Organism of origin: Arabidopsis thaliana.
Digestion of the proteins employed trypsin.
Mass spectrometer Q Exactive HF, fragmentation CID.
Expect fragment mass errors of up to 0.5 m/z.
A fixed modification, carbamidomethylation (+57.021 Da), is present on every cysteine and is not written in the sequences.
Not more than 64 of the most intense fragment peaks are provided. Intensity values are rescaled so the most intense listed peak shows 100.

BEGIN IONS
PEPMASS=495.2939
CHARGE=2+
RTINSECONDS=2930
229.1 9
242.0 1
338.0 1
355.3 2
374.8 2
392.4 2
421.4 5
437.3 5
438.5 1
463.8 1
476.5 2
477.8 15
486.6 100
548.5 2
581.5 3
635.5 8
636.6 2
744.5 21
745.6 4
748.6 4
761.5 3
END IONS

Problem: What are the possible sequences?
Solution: QLLSRYPL (very strong)

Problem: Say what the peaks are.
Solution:
* 486.6 = precursor-H2O^2
* 744.5 = b6-NH3
* 229.1 = y2
* 635.5 = y5
* 748.6 = y6
* 745.6 = b6-NH3 iso1
* 581.5 = b5-NH3
* 761.5 = b6
* 392.4 = y3
* 636.6 = y5 iso1

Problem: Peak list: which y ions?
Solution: y2, y3, y5 and y6.

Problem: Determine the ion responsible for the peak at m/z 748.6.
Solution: m/z 748.6 is assigned as y6, that is, the last 6 residues (LSRYPL), charge 1+.

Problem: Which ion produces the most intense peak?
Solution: m/z 486.6 is assigned as precursor-H2O^2, that is, the whole peptide after loss of water.

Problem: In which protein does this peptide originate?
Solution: Nascent polypeptide-associated complex subunit alpha-like UBA domain-containing protein (At3g06610, A0A384KCV4), residues 108 to 115 (other genes whose proteins hold it: 1).